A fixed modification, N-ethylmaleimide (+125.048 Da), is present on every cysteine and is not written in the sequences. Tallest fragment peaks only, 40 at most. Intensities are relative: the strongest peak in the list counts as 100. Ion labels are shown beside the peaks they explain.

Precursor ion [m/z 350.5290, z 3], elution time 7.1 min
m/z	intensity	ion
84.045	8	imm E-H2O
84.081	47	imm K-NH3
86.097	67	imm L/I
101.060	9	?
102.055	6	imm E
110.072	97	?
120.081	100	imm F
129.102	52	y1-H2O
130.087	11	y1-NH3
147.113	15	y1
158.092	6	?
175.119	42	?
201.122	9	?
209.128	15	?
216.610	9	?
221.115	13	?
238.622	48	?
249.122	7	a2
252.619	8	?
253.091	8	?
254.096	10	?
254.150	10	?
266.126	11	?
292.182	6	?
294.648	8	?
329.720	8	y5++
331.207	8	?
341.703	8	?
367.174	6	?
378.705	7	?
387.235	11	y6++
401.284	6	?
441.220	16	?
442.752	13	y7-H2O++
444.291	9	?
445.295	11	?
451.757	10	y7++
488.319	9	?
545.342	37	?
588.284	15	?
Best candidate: FEDLNKRK - probable
Modifications: none; Chemical formula: C46H76N14O14; Theoretical neutral mass: 1048.5665 Da; Share of listed intensity explained: 44%; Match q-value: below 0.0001

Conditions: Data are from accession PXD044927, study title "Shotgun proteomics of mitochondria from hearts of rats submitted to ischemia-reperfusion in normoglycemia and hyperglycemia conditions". The sample is from Rattus norvegicus. Sample details: material: cardiac mitochondria; treatment: ex vivo ischemia-reperfusion; medium: hyperglycemic Krebs-Henseleit buffer. Proteins were subjected to digestion with trypsin. Which instrument? Q Exactive HF.